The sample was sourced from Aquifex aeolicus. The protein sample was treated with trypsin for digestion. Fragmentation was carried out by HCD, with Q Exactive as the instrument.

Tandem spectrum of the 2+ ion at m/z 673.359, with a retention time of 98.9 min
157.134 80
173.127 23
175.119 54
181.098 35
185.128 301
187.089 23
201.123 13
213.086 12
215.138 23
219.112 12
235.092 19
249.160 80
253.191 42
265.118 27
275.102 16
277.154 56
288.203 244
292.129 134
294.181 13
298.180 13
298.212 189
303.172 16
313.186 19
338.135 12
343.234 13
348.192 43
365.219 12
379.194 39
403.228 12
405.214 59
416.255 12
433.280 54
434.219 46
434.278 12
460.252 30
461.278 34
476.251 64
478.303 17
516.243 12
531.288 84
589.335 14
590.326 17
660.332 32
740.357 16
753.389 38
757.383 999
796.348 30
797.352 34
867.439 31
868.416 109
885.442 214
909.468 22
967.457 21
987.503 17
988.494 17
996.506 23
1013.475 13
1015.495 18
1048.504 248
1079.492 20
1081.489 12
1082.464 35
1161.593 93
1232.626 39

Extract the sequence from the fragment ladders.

Precursor record: m/z 673.359 | charge 2+ | neutral mass 1344.703 Da.

y series from the C-terminal end, starting value H2O + H+ (19.018):
y1 175.119: +156.101 = R
y2 288.203: +113.084 = L/I
y3 403.228: +115.025 = D
y4 460.252: +57.024 = G
y5 531.288: +71.036 = A
y6 660.332: +129.044 = E
y7 757.383: +97.051 = P
y8 885.442: +128.059 = Q
y9 1048.504: +163.062 = Y
y10 1161.593: +113.089 = L/I
y11 1232.626: +71.033 = A
Subtracting the last y ion from MH+: 113.08 = L/I

b ladder, read from the N-terminal end, beginning with a proton (1.007):
b2 185.128: +184.121 = perhaps A + L/I (order unknown)
b3 298.212: +113.084 = L/I
b4 461.278: +163.066 = Y
b5 589.335: +128.057 = Q

So the match is IALYQPEAGDLR, and its mass works out to 1344.704 Da. Telling L from I takes more than these masses.

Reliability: very strong
Labelled peaks:
757.383 → y7+
185.128 → b2+
1048.504 → y9+
288.203 → y2+
885.442 → y8+
298.212 → b3+
292.129 → internal YQ
868.416 → y8-NH3+
1161.593 → y10+
531.288 → y5+
157.134 → a2+
249.160 → internal LY-CO
476.251 → internal ALYQ
405.214 → internal LYQ
277.154 → internal LY
433.280 → a4+
175.119 → y1+
434.219 → y8-H2O++
348.192 → internal ALY
1232.626 → y11+
379.194 → y7++
461.278 → b4+
660.332 → y6+
867.439 → y8-H2O+
460.252 → y4+
740.357 → y7-NH3+
589.335 → b5+
516.243 → y9-NH3++
403.228 → y3+